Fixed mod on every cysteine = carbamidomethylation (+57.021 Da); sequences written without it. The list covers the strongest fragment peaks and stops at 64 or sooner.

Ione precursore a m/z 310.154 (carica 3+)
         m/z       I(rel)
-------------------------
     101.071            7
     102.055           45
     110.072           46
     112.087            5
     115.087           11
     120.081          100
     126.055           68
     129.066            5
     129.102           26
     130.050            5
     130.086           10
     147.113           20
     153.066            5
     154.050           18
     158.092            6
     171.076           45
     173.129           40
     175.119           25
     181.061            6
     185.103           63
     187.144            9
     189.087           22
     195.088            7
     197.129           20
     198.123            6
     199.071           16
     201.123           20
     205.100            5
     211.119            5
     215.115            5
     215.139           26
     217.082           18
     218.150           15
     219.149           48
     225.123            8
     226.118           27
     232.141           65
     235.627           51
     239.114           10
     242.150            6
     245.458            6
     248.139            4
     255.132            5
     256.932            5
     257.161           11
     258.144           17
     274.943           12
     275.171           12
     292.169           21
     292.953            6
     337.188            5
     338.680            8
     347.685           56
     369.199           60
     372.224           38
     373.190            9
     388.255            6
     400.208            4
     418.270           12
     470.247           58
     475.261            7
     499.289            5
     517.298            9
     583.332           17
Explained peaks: y1 +R = 175.119; y2 +G = 232.141; y3 +H = 369.199; y3(2+) = 185.103; y4 +T = 470.247; y4(2+) = 235.627; y5 +L = 583.332; y5(2+) = 292.169; y7(2+) +SE = 400.208; b2 +ES = 217.082; y1-NH3 = 158.092; y2-NH3 = 215.115; y6-H2O(2+) = 347.685; b2-H2O = 199.071; a1 = 102.055; a2 = 189.087; internal LT-CO = 187.144; internal HG = 195.088; internal LT-H2O = 197.129; internal TH-CO = 211.119; internal LT = 215.139; internal TH = 239.114; H immonium = 110.072; R-NH3 immonium = 112.087
Putative peptide: ESELTHGR (prob. 99%)
Modifications: none
Elemental formula: C37H61N13O15
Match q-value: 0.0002
Protein match: Chlorophyll a-b binding protein, chloroplastic (D9Q98_008852, A0A9D4TIS0)
Protein positions: 89-96
Species: Chlorella vulgaris

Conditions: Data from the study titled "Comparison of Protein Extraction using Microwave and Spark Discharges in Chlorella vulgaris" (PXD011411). Biological source: Chlorella vulgaris. Proteins were digested with trypsin. The instrument in this experiment was Q Exactive; ions were fragmented by HCD.